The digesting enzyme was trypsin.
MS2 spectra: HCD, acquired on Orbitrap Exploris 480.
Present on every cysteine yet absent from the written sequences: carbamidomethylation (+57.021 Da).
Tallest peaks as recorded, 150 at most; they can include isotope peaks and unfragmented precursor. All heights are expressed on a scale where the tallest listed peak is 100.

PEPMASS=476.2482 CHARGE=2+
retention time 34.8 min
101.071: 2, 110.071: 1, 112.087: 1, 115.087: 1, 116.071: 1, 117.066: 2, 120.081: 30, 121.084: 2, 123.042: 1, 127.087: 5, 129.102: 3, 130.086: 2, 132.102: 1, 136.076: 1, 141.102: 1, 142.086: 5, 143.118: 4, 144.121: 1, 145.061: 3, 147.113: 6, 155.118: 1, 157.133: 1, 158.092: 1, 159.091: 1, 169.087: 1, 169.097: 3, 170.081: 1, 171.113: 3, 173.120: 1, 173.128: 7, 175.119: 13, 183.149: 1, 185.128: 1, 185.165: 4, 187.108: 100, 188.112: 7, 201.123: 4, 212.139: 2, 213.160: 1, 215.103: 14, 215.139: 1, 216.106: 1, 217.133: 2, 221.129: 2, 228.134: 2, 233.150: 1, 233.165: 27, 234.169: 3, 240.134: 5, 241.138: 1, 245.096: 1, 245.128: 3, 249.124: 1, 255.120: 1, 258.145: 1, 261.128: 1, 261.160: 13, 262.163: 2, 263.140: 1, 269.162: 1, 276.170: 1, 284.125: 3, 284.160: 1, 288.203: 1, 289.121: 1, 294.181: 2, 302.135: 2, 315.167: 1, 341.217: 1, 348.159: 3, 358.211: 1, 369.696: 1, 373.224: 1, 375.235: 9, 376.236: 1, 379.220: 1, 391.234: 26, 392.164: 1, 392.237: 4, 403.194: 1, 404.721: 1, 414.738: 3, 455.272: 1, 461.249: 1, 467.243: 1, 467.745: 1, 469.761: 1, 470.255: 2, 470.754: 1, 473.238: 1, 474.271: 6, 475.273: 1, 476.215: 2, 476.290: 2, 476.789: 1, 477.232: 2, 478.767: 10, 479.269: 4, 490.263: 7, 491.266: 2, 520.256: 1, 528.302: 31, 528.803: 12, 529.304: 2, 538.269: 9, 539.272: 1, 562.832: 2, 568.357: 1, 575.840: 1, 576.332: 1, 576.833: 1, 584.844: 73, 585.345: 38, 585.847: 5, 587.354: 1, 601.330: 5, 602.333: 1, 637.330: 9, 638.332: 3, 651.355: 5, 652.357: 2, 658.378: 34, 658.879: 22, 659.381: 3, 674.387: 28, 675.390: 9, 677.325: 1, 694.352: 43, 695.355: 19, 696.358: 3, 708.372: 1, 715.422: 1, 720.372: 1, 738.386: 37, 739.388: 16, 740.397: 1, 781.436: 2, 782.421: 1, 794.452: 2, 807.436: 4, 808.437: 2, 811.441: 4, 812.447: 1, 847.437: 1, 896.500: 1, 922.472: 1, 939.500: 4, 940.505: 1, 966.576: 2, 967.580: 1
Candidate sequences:
* GSIGFDSLR 99%
Elemental formula: C41H66N12O14
Calculated monoisotopic mass: 950.4821 Da
Bonds covered: 7 of 8
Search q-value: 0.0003
Protein: Aspartokinase (C0Q91_14740, A0A2M9SL88)
Taxon: Streptomyces albidoflavus
Residues the ladder does not order: G1-S2
Annotated peaks: y6 = 694.352; Imm-F = 120.081; y6 M+1 = 695.355; y1 = 175.119; y3 = 375.235; y5 = 637.330; y4 = 490.263; b3-H2O = 240.134; y7 = 807.436; y6 M+2 = 696.358; y5 M+1 = 638.332; b2 = 145.061; a2 = 117.066; Imm-F M+1 = 121.084; y4 M+1 = 491.266; y7 M+1 = 808.437; y2 = 288.203; y3 M+1 = 376.236; y1-NH3 = 158.092; b3 = 258.145; precursor-H2O++ = 467.243; Imm-R-NH3 = 112.087; y6-NH3 = 677.325; b3-H2O M+1 = 241.138; y3-NH3 = 358.211; precursor-H2O++ M+1 = 467.745; b4 = 315.167; y4-NH3 = 473.238